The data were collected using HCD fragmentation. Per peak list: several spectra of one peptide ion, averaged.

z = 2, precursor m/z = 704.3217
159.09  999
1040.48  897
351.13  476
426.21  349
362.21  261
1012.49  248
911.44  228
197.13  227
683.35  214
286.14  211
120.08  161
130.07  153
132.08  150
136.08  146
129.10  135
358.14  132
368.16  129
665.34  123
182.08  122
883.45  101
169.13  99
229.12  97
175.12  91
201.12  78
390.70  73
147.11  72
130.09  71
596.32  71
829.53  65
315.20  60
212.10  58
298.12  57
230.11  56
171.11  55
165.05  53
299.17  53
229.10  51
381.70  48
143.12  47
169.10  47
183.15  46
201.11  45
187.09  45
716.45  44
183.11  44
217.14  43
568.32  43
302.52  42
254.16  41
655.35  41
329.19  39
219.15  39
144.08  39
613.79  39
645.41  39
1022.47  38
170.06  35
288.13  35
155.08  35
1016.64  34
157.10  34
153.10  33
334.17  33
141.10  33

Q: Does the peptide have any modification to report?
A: Yes; deamidation on N4.

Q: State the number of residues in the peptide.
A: Number of residues: 12.

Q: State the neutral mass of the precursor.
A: That works out to 1406.629 Da: (m/z − 1.00728) × 2.

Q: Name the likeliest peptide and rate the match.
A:
- RPGN[+0.9840]GISPMEWY [0.99]

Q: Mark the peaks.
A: 182.08 is y1; 368.16 is y2; 254.16 is b2; 426.21 is b4; 596.32 is b6; 683.35 is b7; 390.70 is b8^2+; 911.44 is b9; 1040.48 is b10; 613.79 is b11^2+; 665.34 is b7-H2O; 381.70 is b8-H2O^2+; 1022.47 is b10-H2O; 568.32 is a6; 655.35 is a7; 883.45 is a9; 1012.49 is a10; 143.12 is GI-CO internal; 155.08 is PG internal; 171.11 is GI internal; 183.11 is IS-H2O internal; 201.11 is PM-CO internal; 201.12 is IS internal; 229.10 is PM internal; 286.14 is N[+0.9840]GI internal; 358.14 is PME internal; 136.08 is immonium Y; 159.09 is immonium W

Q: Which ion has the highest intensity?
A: The ion immonium W accounts for m/z 159.09: the immonium ion of tryptophan.

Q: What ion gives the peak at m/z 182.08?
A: m/z 182.08 is due to y1, that is, the last residue (Y), charge 1+.